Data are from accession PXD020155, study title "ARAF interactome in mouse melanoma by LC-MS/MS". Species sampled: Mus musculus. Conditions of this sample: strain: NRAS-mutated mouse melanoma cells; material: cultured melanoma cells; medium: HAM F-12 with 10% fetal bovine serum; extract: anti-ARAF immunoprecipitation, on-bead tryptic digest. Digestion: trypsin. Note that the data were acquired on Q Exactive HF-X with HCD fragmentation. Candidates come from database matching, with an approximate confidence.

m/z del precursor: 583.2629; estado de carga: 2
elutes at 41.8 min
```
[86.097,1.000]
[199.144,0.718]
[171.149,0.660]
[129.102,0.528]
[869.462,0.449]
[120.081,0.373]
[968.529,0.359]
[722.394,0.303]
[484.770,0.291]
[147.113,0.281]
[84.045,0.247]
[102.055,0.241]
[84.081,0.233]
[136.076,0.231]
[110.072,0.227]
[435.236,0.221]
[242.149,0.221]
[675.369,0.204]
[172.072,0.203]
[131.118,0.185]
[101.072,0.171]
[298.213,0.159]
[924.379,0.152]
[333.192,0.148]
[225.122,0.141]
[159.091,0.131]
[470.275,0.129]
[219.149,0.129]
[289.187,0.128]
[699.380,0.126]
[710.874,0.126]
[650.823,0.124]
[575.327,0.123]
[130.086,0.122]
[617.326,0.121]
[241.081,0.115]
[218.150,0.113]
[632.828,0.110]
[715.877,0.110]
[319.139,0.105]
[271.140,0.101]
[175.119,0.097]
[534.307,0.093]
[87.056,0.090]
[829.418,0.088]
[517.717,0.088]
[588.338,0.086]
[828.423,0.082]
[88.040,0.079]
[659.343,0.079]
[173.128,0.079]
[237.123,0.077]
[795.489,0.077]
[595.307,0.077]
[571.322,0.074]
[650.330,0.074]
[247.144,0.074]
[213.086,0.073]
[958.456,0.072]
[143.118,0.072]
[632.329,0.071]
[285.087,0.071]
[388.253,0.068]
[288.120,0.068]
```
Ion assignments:
m/z 84.045: immonium E-H2O
m/z 84.081: immonium K-NH3
m/z 86.097: immonium L/I
m/z 88.040: immonium D
m/z 101.072: immonium Q
m/z 102.055: immonium E
m/z 129.102: y1-H2O
m/z 130.086: y1-NH3
m/z 147.113: y1
m/z 159.091: immonium W
m/z 225.122: b2-NH3
m/z 242.149: b2
m/z 333.192: y2
m/z 517.717: y8-H2O²⁺
m/z 924.379: y7
Rank 1: IQEESDMWK (very likely)
Elemental formula: C50H76N12O18S | Monoisotopic mass: 1164.5121 Da | Cleavages seen: 3 of 8 | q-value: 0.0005 | Source protein: NKAP domain containing 1 (Nkapd1, E9PUQ3)
Probable second peptide in the scan: VVVFFTRNGK (2+), giving b2 199.144, b3 298.213, y5 575.327, y6 722.394, y7 869.462, y8 968.529